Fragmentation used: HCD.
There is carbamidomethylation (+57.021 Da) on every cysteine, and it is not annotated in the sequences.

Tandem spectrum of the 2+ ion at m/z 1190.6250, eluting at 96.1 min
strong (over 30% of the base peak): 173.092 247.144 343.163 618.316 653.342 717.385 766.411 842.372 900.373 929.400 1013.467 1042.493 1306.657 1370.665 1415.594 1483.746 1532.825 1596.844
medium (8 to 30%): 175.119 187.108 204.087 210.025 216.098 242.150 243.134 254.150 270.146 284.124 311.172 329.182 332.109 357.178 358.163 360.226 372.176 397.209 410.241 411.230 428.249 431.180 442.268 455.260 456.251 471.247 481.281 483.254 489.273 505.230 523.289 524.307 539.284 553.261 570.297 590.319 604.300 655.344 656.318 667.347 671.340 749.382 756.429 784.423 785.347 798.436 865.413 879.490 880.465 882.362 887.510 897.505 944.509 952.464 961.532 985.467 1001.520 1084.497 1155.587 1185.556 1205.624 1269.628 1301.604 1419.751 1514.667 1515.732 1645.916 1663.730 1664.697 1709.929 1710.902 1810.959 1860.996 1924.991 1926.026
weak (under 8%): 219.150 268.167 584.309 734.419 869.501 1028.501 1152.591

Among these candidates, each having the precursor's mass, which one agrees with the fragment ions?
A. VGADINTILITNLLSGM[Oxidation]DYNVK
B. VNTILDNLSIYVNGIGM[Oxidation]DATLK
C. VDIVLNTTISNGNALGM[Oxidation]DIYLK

Answer: A, VGADINTILITNLLSGM[Oxidation]DYNVK. Matching the b and y ions to the spectrum gives 20 for A, 2 for B and 0 for C.

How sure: firm
Interpreted peaks:
int. INT-H2O	311.172
int. INT	329.182
b4	343.163
int. GADI	357.178
y3	360.226
a5	428.249
int. INTI	442.268
b5	456.251
y4	523.289
b6-NH3	553.261
b6	570.297
b7	671.340
a8	756.429
b8-H2O	766.411
b8	784.423
y6	785.347
y7	842.372
y8-CH4SO	865.413
b9-H2O	879.490
b9-NH3	880.465
b9	897.505
y8	929.400
y9	1042.493
y10	1155.587
y11-CH4SO	1205.624
y11	1269.628
y12	1370.665
y13-CH4SO	1419.751
y13	1483.746
y14	1596.844
y15-CH4SO	1645.916
y15	1709.929
y16	1810.959
y17	1924.991